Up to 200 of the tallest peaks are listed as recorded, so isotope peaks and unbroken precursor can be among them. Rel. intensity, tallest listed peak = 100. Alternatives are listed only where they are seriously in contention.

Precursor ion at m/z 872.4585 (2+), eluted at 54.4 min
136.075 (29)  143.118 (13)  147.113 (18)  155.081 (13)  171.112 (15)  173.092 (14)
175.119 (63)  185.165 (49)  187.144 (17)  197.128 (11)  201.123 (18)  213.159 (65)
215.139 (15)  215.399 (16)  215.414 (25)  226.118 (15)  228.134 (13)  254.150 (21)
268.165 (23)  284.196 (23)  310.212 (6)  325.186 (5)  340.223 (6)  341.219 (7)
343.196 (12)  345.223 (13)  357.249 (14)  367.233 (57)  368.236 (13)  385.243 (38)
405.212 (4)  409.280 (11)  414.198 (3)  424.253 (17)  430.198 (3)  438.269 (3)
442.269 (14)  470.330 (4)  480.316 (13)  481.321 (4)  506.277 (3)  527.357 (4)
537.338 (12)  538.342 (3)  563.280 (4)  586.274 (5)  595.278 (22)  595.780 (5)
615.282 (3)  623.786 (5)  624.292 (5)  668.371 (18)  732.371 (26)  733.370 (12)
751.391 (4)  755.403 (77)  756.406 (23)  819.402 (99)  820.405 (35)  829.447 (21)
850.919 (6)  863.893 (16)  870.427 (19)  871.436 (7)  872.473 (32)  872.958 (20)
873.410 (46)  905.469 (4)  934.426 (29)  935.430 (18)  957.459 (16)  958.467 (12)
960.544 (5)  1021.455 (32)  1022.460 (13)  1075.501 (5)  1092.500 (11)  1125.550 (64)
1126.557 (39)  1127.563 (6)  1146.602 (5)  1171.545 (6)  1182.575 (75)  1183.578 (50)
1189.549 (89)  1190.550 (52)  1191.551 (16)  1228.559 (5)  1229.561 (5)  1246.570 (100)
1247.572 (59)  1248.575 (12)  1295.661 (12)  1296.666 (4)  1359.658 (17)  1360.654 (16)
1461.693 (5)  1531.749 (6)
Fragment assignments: 143.12 [internal VA-CO], 155.08 [internal GP], 171.11 [internal VA], 173.09 [internal AT], 175.12 [y1], 185.17 [a2], 187.14 [internal TL-CO], 197.13 [internal TL-H2O], 213.16 [b2], 215.14 [internal TL], 226.12 [internal GPA], 268.17 [internal LGP], 284.20 [b3], 343.20 [internal ATLG], 357.25 [a4], 367.23 [b4-H2O], 368.24 [b4-H2O isotope], 385.24 [b4], 480.32 [b5-H2O], 481.32 [b5-H2O isotope], 506.28 [y4], 537.34 [b6-H2O], 538.34 [b6-H2O isotope], 563.28 [y11-CH4SO++], 586.27 [y11-H2O++], 595.28 [y11++], 595.78 [y11++ isotope], 615.28 [y12-NH3++], 623.79 [y12++], 624.29 [y12++ isotope], 668.37 [y6-CH4SO], 732.37 [y6], 733.37 [y6 isotope], 755.40 [y7-CH4SO], 756.41 [y7-CH4SO isotope], 819.40 [y7], 820.41 [y7 isotope], 870.43 [y8-CH4SO], 871.44 [y8-CH4SO isotope], 934.43 [y8], 935.43 [y8 isotope], 957.46 [y9-CH4SO], 958.47 [y9-CH4SO isotope], 1021.46 [y9], 1022.46 [y9 isotope], 1092.50 [y10], 1125.55 [y11-CH4SO], 1126.56 [y11-CH4SO isotope], 1127.56 [y11-CH4SO 2nd isotope], 1171.55 [y11-H2O], 1182.58 [y12-CH4SO], 1183.58 [y12-CH4SO isotope], 1189.55 [y11], 1190.55 [y11 isotope], 1191.55 [y11 2nd isotope], 1228.56 [y12-H2O], 1229.56 [y12-H2O isotope], 1246.57 [y12], 1247.57 [y12 isotope], 1248.58 [y12 2nd isotope], 1295.66 [y13-CH4SO], 1296.67 [y13-CH4SO isotope], 1359.66 [y13], 1360.65 [y13 isotope], 1531.75 [y15]
Top hit: IVATLGPASN[+0.9840]SPEM[+15.9949]LAR
Probability: 0.95
PTMs: deamidation on N10 and oxidation on M14
Mass error: +8.7 ppm
Explained intensity: 80%
Bonds covered: 12 of 16
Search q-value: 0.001
Precursor neutral mass: 1742.902 Da

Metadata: Proteolysis was carried out with trypsin. Mass spectrometer: Q Exactive.